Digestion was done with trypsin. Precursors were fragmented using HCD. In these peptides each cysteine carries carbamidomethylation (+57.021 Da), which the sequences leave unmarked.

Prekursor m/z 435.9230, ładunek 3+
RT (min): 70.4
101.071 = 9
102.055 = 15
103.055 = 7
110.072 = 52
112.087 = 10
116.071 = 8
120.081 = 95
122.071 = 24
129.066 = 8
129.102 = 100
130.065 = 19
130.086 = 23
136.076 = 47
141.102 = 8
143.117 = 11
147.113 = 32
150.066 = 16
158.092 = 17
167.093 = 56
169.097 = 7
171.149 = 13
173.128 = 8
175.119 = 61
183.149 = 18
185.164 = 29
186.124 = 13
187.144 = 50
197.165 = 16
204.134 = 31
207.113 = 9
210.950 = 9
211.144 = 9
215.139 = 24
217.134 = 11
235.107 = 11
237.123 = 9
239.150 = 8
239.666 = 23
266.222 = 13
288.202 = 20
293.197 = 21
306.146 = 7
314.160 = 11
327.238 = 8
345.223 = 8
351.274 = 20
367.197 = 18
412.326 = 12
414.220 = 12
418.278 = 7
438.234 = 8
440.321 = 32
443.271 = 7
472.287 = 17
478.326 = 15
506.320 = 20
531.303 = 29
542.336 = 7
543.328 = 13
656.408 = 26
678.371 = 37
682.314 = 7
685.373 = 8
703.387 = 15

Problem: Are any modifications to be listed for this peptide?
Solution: None to report.

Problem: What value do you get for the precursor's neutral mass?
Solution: The neutral mass is 1304.747 Da, from (m/z − 1.00728) × 3.

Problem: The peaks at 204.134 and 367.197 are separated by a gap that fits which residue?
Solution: Here the gap is 163.063, a match for tyrosine (Y) with its residue mass of 163.063.

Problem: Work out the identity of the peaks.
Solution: 147.11 y1 +K, 204.13 y2 +G, 367.20 y3 +Y, 438.23 y4 +A, 327.24 b3 +KVV, 440.32 b4 +I, 129.10 y1-H2O, 130.09 y1-NH3, 186.12 y2-H2O, 211.14 b2-NH3, 412.33 a4, 306.15 internal SFA, 120.08 F immonium, 136.08 Y immonium

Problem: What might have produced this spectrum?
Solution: KVVIPPSFAYGK - confident

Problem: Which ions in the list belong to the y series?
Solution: y1, y2, y3 and y4.

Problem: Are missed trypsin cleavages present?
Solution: The count is 1, after K1.

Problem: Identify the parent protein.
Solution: Peptidyl-prolyl cis-trans isomerase FKBP7 (FKBP7, Q9Y680), residues 110 to 121.